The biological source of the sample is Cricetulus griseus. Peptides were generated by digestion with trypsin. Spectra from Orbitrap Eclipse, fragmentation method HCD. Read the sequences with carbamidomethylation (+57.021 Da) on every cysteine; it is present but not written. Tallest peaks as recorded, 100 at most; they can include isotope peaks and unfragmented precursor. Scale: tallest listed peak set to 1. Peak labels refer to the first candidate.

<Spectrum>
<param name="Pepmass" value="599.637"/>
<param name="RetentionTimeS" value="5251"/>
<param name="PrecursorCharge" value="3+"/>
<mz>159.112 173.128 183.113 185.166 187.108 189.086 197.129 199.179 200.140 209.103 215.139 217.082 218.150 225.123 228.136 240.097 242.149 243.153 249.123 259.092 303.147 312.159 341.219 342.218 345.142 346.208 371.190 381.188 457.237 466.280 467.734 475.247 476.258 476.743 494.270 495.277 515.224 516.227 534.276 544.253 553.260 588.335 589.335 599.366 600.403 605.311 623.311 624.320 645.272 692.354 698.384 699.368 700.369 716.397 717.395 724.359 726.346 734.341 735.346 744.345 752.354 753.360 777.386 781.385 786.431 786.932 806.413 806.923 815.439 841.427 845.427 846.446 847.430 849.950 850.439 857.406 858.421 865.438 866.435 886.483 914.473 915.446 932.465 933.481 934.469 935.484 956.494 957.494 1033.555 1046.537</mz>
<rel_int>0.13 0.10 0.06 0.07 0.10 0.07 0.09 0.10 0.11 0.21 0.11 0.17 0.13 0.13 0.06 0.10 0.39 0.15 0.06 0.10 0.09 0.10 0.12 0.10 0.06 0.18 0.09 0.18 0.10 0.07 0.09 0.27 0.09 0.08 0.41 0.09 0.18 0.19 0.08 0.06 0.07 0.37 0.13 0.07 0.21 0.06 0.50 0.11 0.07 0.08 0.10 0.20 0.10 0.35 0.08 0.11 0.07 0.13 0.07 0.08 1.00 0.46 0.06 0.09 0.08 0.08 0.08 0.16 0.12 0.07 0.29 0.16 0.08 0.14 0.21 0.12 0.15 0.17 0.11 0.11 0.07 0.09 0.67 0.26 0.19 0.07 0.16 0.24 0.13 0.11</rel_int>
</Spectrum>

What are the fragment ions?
{"218.15": "y2", "346.21": "y3", "475.25": "y4", "588.34": "y5", "716.40": "y6", "845.43": "y7", "932.47": "y8", "209.10": "b2", "381.19": "b4", "494.27": "b5", "623.31": "b6", "312.16": "b6²⁺", "752.35": "b7", "865.44": "b8", "476.74": "b9²⁺", "726.35": "b13²⁺", "200.14": "y2-H2O", "457.24": "y4-H2O", "698.38": "y6-H2O", "699.37": "y6-NH3", "915.45": "y8-NH3", "476.26": "b5-H2O", "605.31": "b6-H2O", "734.34": "b7-H2O", "847.43": "b8-H2O", "934.47": "b9-H2O", "467.73": "b9-H2O²⁺", "781.39": "b14-H2O²⁺", "724.36": "a7", "189.09": "internal SE-CO", "217.08": "internal SE", "242.15": "internal QL", "259.09": "internal EE", "345.14": "internal SEQ", "371.19": "internal EQL", "243.15": "internal QL M+1", "495.28": "b5 M+1", "589.34": "y5 M+1", "700.37": "y6-NH3 M+1", "717.40": "y6 M+1", "735.35": "b7-H2O M+1", "753.36": "b7 M+1", "866.44": "b8 M+1"}

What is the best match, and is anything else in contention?
1. HATALEELSEQLEQAK - confident

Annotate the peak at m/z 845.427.
m/z: 845.427 | Ion: y7 | Description: the last 7 residues (EQLEQAK), charge 1+

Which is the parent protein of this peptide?
Myosin-10 (Myh10, A0A8C2MF92), residues 1232 to 1247.